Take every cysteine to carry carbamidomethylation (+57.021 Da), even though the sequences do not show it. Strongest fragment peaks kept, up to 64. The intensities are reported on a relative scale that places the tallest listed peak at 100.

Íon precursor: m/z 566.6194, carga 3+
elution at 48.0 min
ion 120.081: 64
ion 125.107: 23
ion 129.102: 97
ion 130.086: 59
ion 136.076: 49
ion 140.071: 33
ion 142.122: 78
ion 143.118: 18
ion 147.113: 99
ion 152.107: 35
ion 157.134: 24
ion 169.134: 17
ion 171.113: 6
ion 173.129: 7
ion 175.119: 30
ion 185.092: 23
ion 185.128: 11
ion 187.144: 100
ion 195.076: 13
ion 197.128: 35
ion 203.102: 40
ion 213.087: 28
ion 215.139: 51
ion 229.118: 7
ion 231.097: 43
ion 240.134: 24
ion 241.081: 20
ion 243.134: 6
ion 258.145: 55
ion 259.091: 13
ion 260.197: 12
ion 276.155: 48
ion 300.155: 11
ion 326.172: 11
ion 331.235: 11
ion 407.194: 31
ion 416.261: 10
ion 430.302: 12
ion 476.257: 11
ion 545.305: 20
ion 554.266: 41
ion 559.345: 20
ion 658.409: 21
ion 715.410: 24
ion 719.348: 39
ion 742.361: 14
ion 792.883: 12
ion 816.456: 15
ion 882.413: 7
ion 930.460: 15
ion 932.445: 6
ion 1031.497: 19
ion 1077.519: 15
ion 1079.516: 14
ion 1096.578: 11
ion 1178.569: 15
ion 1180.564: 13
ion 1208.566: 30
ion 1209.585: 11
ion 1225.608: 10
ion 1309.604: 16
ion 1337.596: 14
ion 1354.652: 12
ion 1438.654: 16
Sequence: LTEEESSRLVFMEK (confidence 99%)
Modified residues: none
Intensity explained: 45%
Precursor neutral mass: 1696.836 Da
Stretches of unproven order: S6-R8, L9-V10
Explained peaks: Imm-F (120.081); y1-H2O (129.102); y1-NH3 (130.086); y1 (147.113); a2 (187.144); b2-H2O (197.128); b2 (215.139); y2-H2O (258.145); y2 (276.155); b3-H2O (326.172); y3 (407.194); y4 (554.266); y12++ (742.361); y13++ (792.883); b8 (932.445); y9 (1096.578); y10 (1225.608); y11 (1354.652)

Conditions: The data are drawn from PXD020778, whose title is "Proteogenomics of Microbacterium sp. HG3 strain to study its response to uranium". The sample was obtained from Microbacterium sp. Recorded for this sample: strain: HG3. The digestion used trypsin. Acquired on Q Exactive HF.